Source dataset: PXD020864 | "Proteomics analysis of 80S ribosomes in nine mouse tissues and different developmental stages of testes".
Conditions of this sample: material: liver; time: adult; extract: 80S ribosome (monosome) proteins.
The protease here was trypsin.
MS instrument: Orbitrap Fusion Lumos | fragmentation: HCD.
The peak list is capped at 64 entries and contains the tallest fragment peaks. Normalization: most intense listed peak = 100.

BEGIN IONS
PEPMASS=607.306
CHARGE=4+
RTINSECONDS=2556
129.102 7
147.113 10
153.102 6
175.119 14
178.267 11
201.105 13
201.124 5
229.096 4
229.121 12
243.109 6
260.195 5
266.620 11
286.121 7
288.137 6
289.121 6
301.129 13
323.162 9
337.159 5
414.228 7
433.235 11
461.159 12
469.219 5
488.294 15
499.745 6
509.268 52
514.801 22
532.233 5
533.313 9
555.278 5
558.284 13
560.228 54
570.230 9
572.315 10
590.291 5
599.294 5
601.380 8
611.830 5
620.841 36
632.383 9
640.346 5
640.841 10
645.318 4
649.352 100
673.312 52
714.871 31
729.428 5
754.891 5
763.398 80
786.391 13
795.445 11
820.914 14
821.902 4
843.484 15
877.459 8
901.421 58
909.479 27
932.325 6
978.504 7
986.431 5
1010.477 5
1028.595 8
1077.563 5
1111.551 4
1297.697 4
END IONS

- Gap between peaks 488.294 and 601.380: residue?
  The step is 113.086; leucine or isoleucine (L/I) has residue mass 113.084 and matches it.

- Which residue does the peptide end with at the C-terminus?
  Arginine (R).

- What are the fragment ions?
  175.12 (y1 +R); 488.29 (y4 +GQK); 601.38 (y5 +L); 843.48 (y7 +NQ); 1028.60 (y9 +GK); 514.80 (y9^2); 572.32 (y10^2 +D); 620.84 (y11^2 +P); 414.23 (y11^3); 1297.70 (y12 +G); 649.35 (y12^2); 433.24 (y12^3); 714.87 (y13^2 +M); 763.40 (y14^2 +P); 509.27 (y14^3); 820.91 (y15^2 +D); 877.46 (y16^2 +L); 301.13 (b2 +HY); 461.16 (b3 +C(cam)); 560.23 (b4 +V); 673.31 (b5 +I); 337.16 (b5^2); 786.39 (b6 +L); 901.42 (b7 +D); 499.75 (b8^2 +P); 611.83 (y11-H2O^2); 640.35 (y12-H2O^2); 640.84 (y12-NH3^2); 754.89 (y14-NH3^2); 532.23 (a4); 645.32 (a5); 243.11 (internal NQ); 286.12 (internal PMG)

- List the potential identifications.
  HYC(cam)VILDPMGPDGKNQLGQKR (confidence 0.99)

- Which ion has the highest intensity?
  m/z 649.352 is labelled y12^2, which refers to the last 12 residues (GPDGKNQLGQKR), charge 2+.

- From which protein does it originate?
  Major vault protein (Mvp, Q9EQK5), residues 280 to 300.

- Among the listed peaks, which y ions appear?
  y1, y4, y5, y7, y9, y10, y11, y12, y13, y14, y15 and y16.